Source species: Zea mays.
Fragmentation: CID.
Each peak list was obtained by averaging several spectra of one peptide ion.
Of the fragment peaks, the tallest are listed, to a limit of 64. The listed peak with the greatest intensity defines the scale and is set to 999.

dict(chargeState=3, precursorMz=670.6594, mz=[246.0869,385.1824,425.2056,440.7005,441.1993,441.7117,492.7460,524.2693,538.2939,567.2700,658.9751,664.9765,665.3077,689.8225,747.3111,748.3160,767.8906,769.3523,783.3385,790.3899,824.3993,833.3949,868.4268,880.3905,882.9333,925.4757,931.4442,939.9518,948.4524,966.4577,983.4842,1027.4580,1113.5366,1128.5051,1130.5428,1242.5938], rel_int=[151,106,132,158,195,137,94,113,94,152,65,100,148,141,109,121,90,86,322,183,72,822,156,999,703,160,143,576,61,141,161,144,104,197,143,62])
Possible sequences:
#1 MNVSSLHITFPSEGEFSK: 99%
Elemental formula: C89H136N22O29S
Ions assigned: 567.2700 = y5; 783.3385 = y7; 880.3905 = y8; 440.7005 = y8++; 1027.4580 = y9; 1128.5051 = y10; 689.8225 = y12++; 833.3949 = y15++; 882.9333 = y16++; 939.9518 = y17++; 246.0869 = b2; 769.3523 = b7; 385.1824 = b7++; 983.4842 = b9; 1130.5428 = b10; 824.3993 = y15-H2O++; 931.4442 = y17-NH3++; 966.4577 = b9-NH3; 1113.5366 = b10-NH3; 664.9765 = prec-NH3+++; 425.2056 = internal-SSLH; 665.3077 = prec-NH3+++ M+1